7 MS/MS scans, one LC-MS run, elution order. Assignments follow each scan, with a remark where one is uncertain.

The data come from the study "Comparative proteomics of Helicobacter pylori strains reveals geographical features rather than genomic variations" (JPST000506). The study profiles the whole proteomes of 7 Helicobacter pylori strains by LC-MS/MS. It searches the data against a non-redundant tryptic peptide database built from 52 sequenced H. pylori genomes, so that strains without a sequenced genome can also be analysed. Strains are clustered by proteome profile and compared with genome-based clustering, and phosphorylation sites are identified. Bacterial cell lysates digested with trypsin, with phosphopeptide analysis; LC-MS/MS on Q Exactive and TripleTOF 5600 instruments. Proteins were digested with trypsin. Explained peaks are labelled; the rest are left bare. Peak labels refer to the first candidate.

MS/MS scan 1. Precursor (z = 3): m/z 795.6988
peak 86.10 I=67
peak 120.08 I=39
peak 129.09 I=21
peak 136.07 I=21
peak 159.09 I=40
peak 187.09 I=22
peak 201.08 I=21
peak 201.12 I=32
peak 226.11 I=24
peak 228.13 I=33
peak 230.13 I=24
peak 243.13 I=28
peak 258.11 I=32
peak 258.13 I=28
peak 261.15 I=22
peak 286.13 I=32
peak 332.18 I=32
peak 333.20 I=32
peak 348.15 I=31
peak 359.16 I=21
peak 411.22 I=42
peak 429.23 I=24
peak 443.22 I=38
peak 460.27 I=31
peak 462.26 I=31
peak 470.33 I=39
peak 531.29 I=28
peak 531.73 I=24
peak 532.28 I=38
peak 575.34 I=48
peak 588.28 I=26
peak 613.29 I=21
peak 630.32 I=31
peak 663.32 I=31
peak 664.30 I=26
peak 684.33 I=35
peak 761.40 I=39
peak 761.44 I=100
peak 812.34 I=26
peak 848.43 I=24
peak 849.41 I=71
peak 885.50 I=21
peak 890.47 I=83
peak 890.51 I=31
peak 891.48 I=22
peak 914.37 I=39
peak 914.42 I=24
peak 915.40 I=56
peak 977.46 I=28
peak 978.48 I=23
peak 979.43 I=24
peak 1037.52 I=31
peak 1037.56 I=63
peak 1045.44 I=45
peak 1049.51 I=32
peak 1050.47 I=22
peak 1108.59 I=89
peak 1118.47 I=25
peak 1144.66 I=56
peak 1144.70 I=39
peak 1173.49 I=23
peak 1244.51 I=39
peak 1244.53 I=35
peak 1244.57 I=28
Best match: no reliable match

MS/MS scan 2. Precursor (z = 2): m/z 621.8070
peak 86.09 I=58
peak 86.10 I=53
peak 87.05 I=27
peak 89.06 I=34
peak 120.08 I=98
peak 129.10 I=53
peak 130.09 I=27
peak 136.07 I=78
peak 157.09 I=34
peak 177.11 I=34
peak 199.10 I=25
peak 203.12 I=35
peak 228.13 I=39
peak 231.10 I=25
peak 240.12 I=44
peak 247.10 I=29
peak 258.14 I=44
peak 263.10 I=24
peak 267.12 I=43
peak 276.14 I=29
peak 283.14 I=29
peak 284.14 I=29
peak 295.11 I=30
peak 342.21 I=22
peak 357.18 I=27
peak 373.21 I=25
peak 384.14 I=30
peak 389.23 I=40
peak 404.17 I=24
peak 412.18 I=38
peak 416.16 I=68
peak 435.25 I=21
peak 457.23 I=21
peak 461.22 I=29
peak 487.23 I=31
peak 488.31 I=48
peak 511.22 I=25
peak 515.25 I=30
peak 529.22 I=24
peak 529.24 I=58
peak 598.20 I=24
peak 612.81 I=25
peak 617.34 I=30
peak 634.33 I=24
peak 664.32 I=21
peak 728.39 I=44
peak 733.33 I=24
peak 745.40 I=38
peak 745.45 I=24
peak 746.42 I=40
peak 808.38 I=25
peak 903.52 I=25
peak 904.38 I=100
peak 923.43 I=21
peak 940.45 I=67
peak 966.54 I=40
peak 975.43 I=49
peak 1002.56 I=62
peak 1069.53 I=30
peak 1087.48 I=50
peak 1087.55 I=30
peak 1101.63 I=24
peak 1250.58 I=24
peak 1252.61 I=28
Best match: not identified

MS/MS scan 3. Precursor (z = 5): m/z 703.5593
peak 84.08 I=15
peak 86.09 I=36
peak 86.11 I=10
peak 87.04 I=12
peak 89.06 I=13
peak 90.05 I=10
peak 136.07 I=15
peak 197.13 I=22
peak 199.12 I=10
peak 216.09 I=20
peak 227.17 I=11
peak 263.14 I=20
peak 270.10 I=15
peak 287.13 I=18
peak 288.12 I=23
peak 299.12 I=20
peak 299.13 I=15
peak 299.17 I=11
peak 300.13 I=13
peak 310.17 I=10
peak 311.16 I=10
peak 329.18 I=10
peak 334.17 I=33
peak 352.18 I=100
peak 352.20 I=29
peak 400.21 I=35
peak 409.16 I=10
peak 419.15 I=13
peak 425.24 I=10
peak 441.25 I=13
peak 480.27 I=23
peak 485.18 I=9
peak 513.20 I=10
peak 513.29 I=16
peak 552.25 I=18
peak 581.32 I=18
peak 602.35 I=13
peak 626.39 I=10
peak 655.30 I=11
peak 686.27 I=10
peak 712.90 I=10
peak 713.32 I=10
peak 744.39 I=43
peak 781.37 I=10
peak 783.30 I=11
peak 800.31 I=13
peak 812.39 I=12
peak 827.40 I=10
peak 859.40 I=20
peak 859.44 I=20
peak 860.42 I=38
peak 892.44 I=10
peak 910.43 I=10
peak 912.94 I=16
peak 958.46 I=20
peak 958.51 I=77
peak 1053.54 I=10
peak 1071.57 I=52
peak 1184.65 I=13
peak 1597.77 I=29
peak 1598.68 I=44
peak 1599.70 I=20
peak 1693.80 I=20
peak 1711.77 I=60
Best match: no confident match

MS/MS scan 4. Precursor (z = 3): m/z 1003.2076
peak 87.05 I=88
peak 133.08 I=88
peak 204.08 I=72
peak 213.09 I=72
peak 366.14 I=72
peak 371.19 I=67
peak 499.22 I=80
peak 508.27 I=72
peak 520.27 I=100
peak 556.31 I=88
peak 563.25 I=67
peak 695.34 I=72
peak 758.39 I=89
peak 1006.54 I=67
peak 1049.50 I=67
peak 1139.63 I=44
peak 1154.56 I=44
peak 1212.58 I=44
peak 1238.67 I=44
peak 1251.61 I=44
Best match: unassigned

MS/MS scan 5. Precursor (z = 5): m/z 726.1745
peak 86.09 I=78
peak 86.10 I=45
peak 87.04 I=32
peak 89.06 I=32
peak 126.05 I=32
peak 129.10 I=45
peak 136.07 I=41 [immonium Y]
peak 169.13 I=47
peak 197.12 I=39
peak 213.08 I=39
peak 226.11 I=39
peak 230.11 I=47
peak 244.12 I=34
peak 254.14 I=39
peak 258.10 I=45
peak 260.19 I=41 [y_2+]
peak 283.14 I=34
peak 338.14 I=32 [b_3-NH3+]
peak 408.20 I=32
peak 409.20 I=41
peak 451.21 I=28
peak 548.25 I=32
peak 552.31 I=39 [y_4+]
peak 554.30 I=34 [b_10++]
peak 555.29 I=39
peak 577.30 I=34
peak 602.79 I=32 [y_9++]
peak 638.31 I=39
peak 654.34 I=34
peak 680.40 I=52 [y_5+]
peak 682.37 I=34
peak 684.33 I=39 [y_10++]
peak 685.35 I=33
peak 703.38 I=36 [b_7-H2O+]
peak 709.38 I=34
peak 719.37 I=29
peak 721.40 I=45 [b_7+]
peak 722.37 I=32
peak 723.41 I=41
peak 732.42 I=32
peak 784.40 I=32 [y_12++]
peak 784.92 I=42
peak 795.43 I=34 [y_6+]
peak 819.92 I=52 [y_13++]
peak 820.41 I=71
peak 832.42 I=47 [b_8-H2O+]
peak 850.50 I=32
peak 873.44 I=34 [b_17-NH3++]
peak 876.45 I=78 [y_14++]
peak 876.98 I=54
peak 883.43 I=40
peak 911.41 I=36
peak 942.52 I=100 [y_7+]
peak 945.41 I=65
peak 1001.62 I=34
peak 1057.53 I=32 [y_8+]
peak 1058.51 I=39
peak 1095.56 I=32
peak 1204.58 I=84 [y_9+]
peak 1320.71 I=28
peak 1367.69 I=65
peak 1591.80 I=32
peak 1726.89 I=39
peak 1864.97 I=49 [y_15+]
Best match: QEPAPVVEEKPAIESGTIIASIYFDFDKYEIK (prob. 90%)
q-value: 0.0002 | Order taken from the database: Q1-V7, E8-K10, P11-T17, S21-I22, Y29-E30, I31-K32

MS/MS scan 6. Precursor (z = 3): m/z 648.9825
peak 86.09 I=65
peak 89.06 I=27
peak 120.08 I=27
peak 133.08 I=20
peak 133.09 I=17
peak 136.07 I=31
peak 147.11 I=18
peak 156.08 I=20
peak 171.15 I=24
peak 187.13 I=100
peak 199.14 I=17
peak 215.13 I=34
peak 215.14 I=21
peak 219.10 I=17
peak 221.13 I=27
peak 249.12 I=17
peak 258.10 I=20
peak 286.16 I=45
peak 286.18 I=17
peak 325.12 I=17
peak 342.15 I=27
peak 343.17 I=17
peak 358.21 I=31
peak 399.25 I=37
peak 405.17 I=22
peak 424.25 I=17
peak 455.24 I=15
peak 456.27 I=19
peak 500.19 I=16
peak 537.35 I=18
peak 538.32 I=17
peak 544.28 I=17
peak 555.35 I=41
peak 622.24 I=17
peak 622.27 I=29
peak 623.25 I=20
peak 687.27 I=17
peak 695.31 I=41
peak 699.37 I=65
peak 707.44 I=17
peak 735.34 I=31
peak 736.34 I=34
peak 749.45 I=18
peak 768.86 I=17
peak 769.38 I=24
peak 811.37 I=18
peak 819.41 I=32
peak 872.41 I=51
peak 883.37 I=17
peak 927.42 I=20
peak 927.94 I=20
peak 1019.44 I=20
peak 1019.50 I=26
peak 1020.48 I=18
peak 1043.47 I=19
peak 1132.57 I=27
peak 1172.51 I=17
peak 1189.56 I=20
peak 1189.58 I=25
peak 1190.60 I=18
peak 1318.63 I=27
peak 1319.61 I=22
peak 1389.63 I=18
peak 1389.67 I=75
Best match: unidentified

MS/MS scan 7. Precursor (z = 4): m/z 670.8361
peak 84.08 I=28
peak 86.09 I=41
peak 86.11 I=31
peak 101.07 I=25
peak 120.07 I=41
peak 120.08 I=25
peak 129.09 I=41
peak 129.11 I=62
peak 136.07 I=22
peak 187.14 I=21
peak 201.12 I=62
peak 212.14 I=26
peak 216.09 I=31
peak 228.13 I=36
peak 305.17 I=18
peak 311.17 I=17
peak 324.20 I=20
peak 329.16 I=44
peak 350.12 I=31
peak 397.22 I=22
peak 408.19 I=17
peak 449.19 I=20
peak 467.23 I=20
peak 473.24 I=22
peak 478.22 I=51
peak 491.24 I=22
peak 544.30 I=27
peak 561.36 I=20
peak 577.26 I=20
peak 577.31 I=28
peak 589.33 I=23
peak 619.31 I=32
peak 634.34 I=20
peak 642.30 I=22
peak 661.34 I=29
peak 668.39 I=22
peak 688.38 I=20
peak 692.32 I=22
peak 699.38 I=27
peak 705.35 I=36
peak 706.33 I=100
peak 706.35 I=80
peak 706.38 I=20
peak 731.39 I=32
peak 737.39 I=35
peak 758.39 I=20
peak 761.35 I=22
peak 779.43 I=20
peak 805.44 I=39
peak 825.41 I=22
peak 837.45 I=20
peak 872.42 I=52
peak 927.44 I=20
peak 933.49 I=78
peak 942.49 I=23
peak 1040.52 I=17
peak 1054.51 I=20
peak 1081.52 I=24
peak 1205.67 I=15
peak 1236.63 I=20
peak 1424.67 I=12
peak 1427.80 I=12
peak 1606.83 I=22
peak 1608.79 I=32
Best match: none found